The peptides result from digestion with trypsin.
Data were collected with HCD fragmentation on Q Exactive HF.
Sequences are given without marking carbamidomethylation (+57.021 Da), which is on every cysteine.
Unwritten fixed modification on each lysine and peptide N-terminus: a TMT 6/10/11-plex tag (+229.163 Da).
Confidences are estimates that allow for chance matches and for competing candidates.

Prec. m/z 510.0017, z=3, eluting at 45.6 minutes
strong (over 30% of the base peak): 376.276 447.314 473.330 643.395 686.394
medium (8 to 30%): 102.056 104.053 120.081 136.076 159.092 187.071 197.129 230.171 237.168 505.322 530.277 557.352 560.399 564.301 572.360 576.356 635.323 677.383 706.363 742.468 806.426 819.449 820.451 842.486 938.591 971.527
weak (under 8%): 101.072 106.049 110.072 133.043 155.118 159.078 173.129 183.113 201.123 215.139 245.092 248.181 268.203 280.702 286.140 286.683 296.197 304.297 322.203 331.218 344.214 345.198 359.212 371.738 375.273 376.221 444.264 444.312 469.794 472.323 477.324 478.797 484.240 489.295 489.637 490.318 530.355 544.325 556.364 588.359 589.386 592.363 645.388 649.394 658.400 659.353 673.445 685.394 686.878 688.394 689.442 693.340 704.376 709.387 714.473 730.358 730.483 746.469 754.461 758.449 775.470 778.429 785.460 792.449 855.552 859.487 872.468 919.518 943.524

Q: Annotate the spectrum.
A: 101.072 is Q immonium, 230.171 is cleaved tag, 237.168 is y2++, 331.218 is b1, 376.276 is y1, 473.330 is y2, 572.360 is b3, 643.395 is b4, 673.445 is y4, 714.473 is a5, 742.468 is b5, 855.552 is b6, 938.591 is b7-H2O

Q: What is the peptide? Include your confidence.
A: TIQAVLTVPK (firm, 99%)
Looks chimeric with: DVLEVGELAK (3+), giving 444.264 is b2, 447.314 is y2, 557.352 is b3, 560.399 is y3, 686.394 is b4, 689.442 is y4, 785.460 is b5, 842.486 is b6, 971.527 is b7